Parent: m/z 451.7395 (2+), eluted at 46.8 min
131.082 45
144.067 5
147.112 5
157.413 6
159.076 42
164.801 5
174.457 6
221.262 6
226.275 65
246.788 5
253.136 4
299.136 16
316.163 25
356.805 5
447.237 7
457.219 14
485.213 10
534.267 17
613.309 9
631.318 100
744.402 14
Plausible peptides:
1. SALPSNWK | 99%
Modifications: none
Formula: C41H63N11O12
Calculated monoisotopic mass: 901.4658 Da
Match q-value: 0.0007
Observed mass: 901.464 Da
Order not fixed by the main ion series: S1-A2, N6-W7
Peak identities:
- a2, 131.082
- y1, 147.112
- b2, 159.076
- internal PSN, 299.136
- y5 2+, 316.163
- y3, 447.237
- internal PSNW, 485.213
- y4, 534.267
- y5-H2O, 613.309
- y5, 631.318
- y6, 744.402

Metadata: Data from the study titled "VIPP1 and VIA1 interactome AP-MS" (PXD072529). Species in the dataset: Synechocystis sp. PCC 6803 and Chlamydomonas reinhardtii. Conditions of this sample: extract: co-immunoprecipitation eluate, in-gel trypsin digest. Enzyme used for proteolysis: trypsin. Dissociation method: HCD.